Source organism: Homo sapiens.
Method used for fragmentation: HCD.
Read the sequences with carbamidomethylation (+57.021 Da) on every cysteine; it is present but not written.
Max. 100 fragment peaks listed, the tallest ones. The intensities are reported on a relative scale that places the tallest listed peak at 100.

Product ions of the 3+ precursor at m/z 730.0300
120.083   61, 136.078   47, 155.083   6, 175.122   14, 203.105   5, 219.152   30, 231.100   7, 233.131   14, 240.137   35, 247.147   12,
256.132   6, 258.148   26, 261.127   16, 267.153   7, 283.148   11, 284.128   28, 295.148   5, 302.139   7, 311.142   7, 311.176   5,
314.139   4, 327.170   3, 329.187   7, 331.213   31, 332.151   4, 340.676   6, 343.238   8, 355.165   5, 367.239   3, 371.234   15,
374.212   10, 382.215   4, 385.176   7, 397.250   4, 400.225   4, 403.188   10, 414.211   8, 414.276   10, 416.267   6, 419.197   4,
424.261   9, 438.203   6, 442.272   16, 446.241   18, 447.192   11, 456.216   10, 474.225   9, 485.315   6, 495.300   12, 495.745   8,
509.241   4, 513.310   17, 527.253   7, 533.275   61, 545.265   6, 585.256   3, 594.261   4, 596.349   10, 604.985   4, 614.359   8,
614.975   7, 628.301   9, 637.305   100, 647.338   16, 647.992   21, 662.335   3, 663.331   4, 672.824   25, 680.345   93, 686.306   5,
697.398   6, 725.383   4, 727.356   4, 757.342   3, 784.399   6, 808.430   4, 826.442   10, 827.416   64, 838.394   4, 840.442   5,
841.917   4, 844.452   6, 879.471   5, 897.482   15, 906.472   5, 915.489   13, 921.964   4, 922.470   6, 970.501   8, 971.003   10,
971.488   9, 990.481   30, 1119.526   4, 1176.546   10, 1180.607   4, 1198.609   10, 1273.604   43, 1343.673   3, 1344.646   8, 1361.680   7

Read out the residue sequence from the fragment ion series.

The neutral mass is 2187.068 Da for the 3+ precursor at m/z 730.0300.

y ladder from the C-terminus, baseline water + proton = 19.018:
y1 175.122: +156.104 = R
y ion 331.213: +156.091 = a gap that fits R, or G + V (order open)
y ion 446.241: +115.028 = D
y ion 533.275: +87.034 = S
y ion 680.345: +147.070 = F
y ion 827.416: +147.071 = F
y ion 990.481: +163.065 = Y
y ion 1119.526: +129.045 = E
y ion 1176.546: +57.020 = G
y ion 1273.604: +97.058 = P
y ion 1344.646: +71.042 = A
The last y ion falls 843.43 short of MH+, which corresponds to unidentified residues

Take a proton (1.007) as the start and read the b series from the N-terminus:
b ion 258.148: +257.141 = a gap that fits E + K, or R + T (order open)
b ion 371.234: +113.086 = L/I
b ion 442.272: +71.038 = A
b ion 513.310: +71.038 = A
b ion 614.359: +101.049 = T
b ion 844.452: +230.093 = a gap that fits E + T, or M + V (order open)
b ion 915.489: +71.037 = A
b ion 1198.609: +283.120 = a gap that fits P + W (order open)
b ion 1361.680: +163.071 = Y

Putting the steps together: [257.141 Da]LAAT[230.093 Da]APGEYFFSD[156.091 Da]R. This is not a full sequence. Leu and Ile weigh the same, so both are written L.

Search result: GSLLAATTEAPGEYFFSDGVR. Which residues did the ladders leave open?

- GSL: calculated 257.138, observed 257.141
- TE: calculated 230.090, observed 230.093
- GV: calculated 156.090, observed 156.091
Its calculated mass is 2187.048 Da, and the precursor gives 2187.068.

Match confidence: almost certain
Peak identities: {"y11^2": 637.31, "y6": 680.35, "y7": 827.42, "y5": 533.28, "F immonium": 120.08, "Y immonium": 136.08, "y11": 1273.60, "b3-18": 240.14, "y3": 331.21, "y8": 990.48, "internal PGE": 284.13, "b3": 258.15, "y12^2": 672.82, "y4": 446.24, "b6": 513.31, "b5": 442.27, "b4": 371.23, "b10-18": 897.48, "y1": 175.12, "b10": 915.49, "b6-18": 495.30, "internal YF-28": 283.15, "internal PGEY": 447.19, "b13": 1198.61, "internal ATTE": 403.19, "y10": 1176.55, "a5": 414.28, "b9-18": 826.44, "b7-18": 596.35, "y11-18^2": 628.30, "b5-18": 424.26, "y12": 1344.65, "a4": 343.24, "y7^2": 414.21, "b7": 614.36, "y8^2": 495.75, "internal FF-28": 267.15, "internal TEA": 302.14, "internal YF": 311.14, "internal TE": 231.10, "b14": 1361.68, "internal PG": 155.08, "y6^2": 340.68, "b9": 844.45, "a6": 485.32, "b8-18": 697.40, "internal EAPG": 355.17, "internal TT": 203.11, "internal FF": 295.15, "internal TTE-18": 314.14, "internal TTE": 332.15, "b13-18": 1180.61, "y9": 1119.53, "y15^2": 838.39, "internal PGEYF": 594.26, "b14-18": 1343.67, "y6-18": 662.34}